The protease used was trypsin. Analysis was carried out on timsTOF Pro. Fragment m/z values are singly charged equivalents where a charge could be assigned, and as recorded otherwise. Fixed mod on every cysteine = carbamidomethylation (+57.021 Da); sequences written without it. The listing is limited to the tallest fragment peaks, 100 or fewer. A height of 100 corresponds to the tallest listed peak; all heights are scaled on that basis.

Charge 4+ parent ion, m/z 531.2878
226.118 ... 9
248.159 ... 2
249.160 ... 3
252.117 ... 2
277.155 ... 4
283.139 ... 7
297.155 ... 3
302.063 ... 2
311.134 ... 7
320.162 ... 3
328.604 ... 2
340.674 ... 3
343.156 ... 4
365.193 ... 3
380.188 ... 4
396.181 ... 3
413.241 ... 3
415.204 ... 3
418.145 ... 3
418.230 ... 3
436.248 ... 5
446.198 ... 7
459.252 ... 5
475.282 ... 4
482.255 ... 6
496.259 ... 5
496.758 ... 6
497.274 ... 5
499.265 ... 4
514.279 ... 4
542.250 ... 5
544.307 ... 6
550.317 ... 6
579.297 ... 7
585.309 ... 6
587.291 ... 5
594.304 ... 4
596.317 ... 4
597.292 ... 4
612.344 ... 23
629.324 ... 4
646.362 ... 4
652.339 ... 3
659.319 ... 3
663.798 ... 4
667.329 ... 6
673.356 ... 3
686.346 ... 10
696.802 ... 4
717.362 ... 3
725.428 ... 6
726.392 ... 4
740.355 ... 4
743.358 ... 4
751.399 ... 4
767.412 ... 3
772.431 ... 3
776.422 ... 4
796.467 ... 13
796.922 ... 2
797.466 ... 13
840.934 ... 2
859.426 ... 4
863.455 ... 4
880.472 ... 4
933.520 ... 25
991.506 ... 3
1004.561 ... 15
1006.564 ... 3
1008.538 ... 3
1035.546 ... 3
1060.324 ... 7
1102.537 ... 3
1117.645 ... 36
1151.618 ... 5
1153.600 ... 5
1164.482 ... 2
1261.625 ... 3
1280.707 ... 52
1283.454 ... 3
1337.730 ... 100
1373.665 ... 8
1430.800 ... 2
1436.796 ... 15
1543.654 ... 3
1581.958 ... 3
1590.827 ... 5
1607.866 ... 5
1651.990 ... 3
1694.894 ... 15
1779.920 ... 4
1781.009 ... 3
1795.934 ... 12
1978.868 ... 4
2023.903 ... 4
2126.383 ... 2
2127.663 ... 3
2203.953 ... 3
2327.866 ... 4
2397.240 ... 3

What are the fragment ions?
248.159 is y2 | 475.282 is y4 | 612.344 is y5 | 725.428 is y6 | 796.467 is y7 | 933.520 is y8 | 1004.561 is y9 | 1117.645 is y10 | 1280.707 is y11 | 1337.730 is y12 | 1436.796 is y13 | 1607.866 is y15 | 1694.894 is y16 | 1795.934 is y17 | 686.346 is b8 | 550.317 is y10-H2O^2 | 1590.827 is y15-NH3 | 497.274 is b6-H2O | 249.160 is int(YL-CO) | 277.155 is int(YL) | 320.162 is int(VGY) | 365.193 is int(HQV) | 797.466 is y7+i

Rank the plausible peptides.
{"VAGVTSGNVGYLAHAIHQVTK": "99%"}